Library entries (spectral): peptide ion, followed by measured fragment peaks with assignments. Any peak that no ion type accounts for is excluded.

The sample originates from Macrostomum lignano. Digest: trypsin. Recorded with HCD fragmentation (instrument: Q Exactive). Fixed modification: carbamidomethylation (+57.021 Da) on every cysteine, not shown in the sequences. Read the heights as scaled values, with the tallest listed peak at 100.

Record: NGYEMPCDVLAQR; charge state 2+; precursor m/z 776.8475
101.071(2.4)(imm. Q) 102.055(2.1)(imm. E) 104.053(5.3)(imm. M) 136.076(66.3)(imm. Y) 144.077(6.5)(a2) 172.072(23.5)(b2) 175.119(27.9)(y1) 193.097(6.3)(GY-CO internal) 221.092(5.4)(GY internal) 258.091(2.3)(PC internal)
265.118(2.4)(YE-CO internal) 293.113(15.2)(YE internal) 307.141(3.9)(a3) 317.123(4.3)(b3-H2O) 318.109(11.4)(b3-NH3) 335.135(41.2)(b3) 350.134(4.4)(GYE internal) 373.117(5.3)(PCD internal) 374.214(10.5)(y3) 446.166(2.2)(b4-H2O)
447.151(6.1)(b4-NH3) 464.178(18.5)(b4) 472.186(4.6)(PCDV internal) 479.742(14.9)(y8++) 487.298(4.8)(y4) 586.369(17.8)(y5) 701.394(4.2)(y6) 861.422(6.3)(y7) 958.478(100.0)(y8) 1089.518(25.3)(y9)
1200.553(2.1)(y10-H2O) 1218.563(17.2)(y10)
Probability correct: 99%

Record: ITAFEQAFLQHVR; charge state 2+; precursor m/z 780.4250
101.071(13.6)(imm. Q) 110.072(44.5)(imm. H) 120.081(100.0)(imm. F) 145.097(8.7)(TA-CO internal) 173.092(14.0)(TA internal) 175.119(56.0)(y1) 187.144(42.0)(a2) 191.118(24.2)(AF-CO internal) 197.129(88.0)(b2-H2O) 215.139(34.7)(b2)
219.113(23.6)(AF internal) 240.098(7.9)(EQ-H2O internal) 249.124(12.0)(FE-CO internal) 258.108(10.7)(EQ internal) 268.166(90.0)(b3-H2O) 274.187(20.0)(y2) 277.119(26.6)(FE internal) 286.176(14.0)(b3) 320.161(17.1)(TAF internal) 348.156(8.9)(AFE internal)
405.177(14.3)(FEQ internal) 405.249(16.5)(a4) 411.246(36.4)(y3) 433.245(7.4)(b4) 449.204(11.3)(TAFE internal) 476.215(9.2)(AFEQ internal) 491.266(9.0)(y8-NH3++) 539.306(39.1)(y4) 637.837(10.2)(y10++) 652.390(41.9)(y5)
673.354(9.9)(y11++) 799.458(66.3)(y6) 870.496(84.0)(y7) 981.532(16.3)(y8-NH3) 998.554(76.6)(y8) 1110.574(9.3)(y9-NH3) 1127.597(68.7)(y9) 1274.663(34.7)(y10) 1345.707(32.8)(y11)
Probability correct: 99%